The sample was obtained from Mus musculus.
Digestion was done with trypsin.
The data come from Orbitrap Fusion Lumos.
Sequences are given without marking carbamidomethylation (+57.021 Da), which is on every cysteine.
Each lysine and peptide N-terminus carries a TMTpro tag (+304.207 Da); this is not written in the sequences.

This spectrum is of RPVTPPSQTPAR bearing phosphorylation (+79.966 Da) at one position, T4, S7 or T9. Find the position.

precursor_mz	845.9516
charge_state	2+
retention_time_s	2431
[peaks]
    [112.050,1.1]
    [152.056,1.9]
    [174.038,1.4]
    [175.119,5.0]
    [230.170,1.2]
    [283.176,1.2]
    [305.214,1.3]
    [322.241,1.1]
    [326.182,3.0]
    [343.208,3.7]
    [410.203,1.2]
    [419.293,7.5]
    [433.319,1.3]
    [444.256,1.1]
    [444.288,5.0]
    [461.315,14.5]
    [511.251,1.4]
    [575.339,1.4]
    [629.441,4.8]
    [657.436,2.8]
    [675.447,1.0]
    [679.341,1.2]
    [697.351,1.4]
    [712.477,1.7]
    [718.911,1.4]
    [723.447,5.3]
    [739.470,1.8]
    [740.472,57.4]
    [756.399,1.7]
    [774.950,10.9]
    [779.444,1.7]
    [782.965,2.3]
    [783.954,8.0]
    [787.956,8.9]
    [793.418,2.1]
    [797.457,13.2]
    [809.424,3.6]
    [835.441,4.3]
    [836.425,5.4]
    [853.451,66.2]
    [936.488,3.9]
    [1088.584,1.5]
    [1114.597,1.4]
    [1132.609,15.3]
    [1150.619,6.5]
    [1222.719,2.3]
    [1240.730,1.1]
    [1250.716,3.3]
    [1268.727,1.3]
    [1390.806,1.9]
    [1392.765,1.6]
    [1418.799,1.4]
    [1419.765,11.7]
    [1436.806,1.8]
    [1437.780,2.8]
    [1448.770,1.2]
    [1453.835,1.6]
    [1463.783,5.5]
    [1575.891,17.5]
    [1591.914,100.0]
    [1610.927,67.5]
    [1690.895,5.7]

Putting the modification on T4 matches y7 at 756.399 and y8 at 853.451; putting it on S7 does not. Fits T4, not T9: y4 at 444.256, y7 at 756.399 and y8 at 853.451. Site assignment: T4 (RPVT[+79.9663]PPSQTPAR).

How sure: 99%
Assignments:
175.119: y1
305.214: intact tag
326.182: y3-NH3
343.208: y3
410.203: internal PPSQ
433.319: a1
444.256: y4
461.315: b1
511.251: internal PPSQT
575.339: b8-H3PO4 2+
629.441: a3
657.436: b3
740.472: b4-H3PO4
756.399: y7
835.441: y8-H2O
836.425: y8-NH3
853.451: y8
936.488: y9-H3PO4
1132.609: y11-H3PO4
1250.716: b9-H3PO4
1418.799: b11-H3PO4
1690.895: prec